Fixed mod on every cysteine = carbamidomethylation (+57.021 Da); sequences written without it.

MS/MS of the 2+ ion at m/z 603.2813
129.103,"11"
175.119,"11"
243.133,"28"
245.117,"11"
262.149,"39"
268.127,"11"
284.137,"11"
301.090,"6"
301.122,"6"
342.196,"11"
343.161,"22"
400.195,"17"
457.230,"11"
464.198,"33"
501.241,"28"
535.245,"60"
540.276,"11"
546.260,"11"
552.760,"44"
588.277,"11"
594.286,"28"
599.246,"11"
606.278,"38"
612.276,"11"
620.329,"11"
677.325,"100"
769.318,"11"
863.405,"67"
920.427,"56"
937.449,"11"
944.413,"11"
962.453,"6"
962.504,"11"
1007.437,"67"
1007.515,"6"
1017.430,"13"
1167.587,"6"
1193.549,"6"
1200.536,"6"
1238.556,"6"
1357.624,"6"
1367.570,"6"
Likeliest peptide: TPSGWAAASDSR
Estimated confidence: very strong, 99%
Modified residues: none
Chemical formula: C50H76N16O19
Calculated monoisotopic mass: 1204.5473 Da
Matched intensity: 66%
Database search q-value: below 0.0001
Observed mass: 1204.548 Da
Order not shown by the fragments: A8-D10
Labelled peaks:
| m/z | ion |
|---|---|
| 175.119 | y(1) |
| 262.149 | y(2) |
| 268.127 | b(3)-H2O |
| 343.161 | b(4) |
| 400.195 | WAAA internal |
| 535.245 | y(5) |
| 552.760 | y(11) 2+ |
| 588.277 | y(6)-H2O |
| 594.286 | precursor-H2O 2+ |
| 606.278 | y(6) |
| 677.325 | y(7) |
| 863.405 | y(8) |
| 920.427 | y(9) |
| 944.413 | b(10) |
| 1007.437 | y(10) |

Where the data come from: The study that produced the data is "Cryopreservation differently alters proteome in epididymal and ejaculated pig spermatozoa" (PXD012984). Sample species: Sus scrofa domesticus. The sample: material: spermatozoa. Protease for the digest: trypsin. Tandem mass spectra were obtained on TripleTOF 5600.